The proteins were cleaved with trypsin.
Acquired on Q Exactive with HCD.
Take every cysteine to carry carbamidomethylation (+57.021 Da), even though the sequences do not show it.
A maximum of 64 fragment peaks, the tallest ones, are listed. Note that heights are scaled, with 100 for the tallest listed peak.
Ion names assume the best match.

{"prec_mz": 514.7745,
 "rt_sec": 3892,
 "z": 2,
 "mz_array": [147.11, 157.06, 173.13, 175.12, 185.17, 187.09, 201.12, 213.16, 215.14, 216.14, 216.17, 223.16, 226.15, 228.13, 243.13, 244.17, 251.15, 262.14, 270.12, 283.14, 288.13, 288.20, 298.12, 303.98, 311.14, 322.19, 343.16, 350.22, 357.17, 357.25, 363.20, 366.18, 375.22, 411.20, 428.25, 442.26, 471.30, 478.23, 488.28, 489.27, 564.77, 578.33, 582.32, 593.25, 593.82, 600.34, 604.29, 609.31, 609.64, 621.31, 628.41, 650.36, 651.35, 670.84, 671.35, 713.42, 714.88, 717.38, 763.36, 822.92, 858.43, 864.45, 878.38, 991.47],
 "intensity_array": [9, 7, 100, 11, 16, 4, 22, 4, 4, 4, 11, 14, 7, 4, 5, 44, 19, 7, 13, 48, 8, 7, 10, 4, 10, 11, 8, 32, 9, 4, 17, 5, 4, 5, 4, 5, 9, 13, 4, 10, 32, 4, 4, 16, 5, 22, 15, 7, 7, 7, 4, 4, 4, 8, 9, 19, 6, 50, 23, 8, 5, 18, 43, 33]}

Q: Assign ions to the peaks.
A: 147.11 [y1] | 244.17 [y2] | 357.25 [y3] | 471.30 [y4] | 600.34 [y5] | 713.42 [y6] | 226.15 [y2-H2O] | 582.32 [y5-H2O] | 298.12 [b2-H2O] | 411.20 [b3-H2O] | 288.13 [a2]

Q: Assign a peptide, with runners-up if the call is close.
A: EWLENIPK, 0.99

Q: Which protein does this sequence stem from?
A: SLIT and NTRK like family member 1 (SLITRK1, F1MJJ9), residues 225 to 232.

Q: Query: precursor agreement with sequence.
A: Referenced to the computed m/z of 514.7742, the error is +0.6 ppm.

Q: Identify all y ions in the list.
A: y1, y2, y3, y4, y5 and y6.